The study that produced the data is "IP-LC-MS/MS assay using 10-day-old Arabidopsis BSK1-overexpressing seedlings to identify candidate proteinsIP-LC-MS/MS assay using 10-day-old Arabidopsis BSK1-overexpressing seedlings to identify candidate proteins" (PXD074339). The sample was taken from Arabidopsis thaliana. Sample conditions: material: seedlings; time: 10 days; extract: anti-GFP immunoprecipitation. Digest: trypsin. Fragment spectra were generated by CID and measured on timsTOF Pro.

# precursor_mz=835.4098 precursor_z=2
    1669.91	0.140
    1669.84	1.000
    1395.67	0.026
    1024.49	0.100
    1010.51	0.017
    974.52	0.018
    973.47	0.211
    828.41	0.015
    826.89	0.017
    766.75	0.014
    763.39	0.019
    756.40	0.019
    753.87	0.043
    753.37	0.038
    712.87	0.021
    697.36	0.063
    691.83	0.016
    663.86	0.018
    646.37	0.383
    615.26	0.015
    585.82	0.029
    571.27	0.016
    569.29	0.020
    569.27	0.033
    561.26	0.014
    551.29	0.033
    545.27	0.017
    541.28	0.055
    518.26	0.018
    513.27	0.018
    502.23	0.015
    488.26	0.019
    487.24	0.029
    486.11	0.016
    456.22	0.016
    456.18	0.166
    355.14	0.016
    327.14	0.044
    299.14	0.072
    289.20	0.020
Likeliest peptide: YYELKPDDPPYAAK
Probability: 0.99
Modifications: none
Chemical formula: C79H112N16O24
Monoisotopic mass: 1668.8035 Da
Precursor error: +0.9 ppm
Share of listed intensity explained: 79%
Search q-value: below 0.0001
Observed mass: 1668.805 Da
Fragment assignments: 299.14 a2, 327.14 b2, 456.18 b3, 487.24 y9^2+, 551.29 y10^2+, 561.26 b9^2+, 569.27 b4, 646.37 y6, 697.36 b5, 753.37 b13-H2O^2+, 753.87 y13^2+, 826.89 parent-NH3^2+, 973.47 y9, 1024.49 b8, 1669.84 parent